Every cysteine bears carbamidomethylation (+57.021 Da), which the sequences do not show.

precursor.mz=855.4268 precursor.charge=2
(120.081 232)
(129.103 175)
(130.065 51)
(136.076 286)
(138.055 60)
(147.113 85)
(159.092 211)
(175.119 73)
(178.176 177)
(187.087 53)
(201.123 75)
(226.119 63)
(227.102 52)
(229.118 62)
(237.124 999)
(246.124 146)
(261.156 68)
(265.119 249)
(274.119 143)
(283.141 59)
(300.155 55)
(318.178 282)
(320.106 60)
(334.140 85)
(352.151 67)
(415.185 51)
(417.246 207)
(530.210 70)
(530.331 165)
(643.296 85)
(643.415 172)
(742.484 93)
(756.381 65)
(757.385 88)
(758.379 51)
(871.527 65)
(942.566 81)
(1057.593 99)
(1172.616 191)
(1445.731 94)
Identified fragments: y1+ at 147.113 | y2+ at 261.156 | y3+ at 318.178 | y4+ at 417.246 | y5+ at 530.331 | y6+ at 643.415 | y7+ at 742.484 | y8+ at 871.527 | y9+ at 942.566 | y10+ at 1057.593 | y11+ at 1172.616 | y13+ at 1445.731 | b2+ at 265.119 | b3+ at 352.151 | y1-H2O+ at 129.103 | b3-H2O+ at 334.140 | a2+ at 237.124 | int. Q[Deamidated]V-CO at 201.123 | int. Q[Deamidated]V at 229.118 | int. SW-CO at 246.124 | int. SW at 274.119 | int. AQ[Deamidated]V at 300.155 | int. N[Deamidated]AQ[Deamidated]V at 415.185 | Y immonium at 136.076 | W immonium at 159.092
Proposed sequence: TYSWDN[Deamidated]AQ[Deamidated]VILVGNK - 50% / TYSWDN[Deamidated]AQ[Deamidated]VLLVGNK - 50%
Precursor neutral mass: 1708.839 Da

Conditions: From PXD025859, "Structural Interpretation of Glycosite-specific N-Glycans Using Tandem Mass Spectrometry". Proteins reduced (DTT), alkylated (iodoacetamide), trypsin digested twice, desalted on C18/HLB; intact glycopeptides enriched by Oasis MAX and/or ZIC-HILIC in different orders; some treated with exoglycosidases; LC-MS/MS on Orbitrap Fusion Lumos with stepped collision energy. Conditions of this sample: organism: Mus musculus; material: brain; treatment: sialidase. Protease used: trypsin. Recorded with HCD fragmentation (instrument: Orbitrap Fusion Lumos).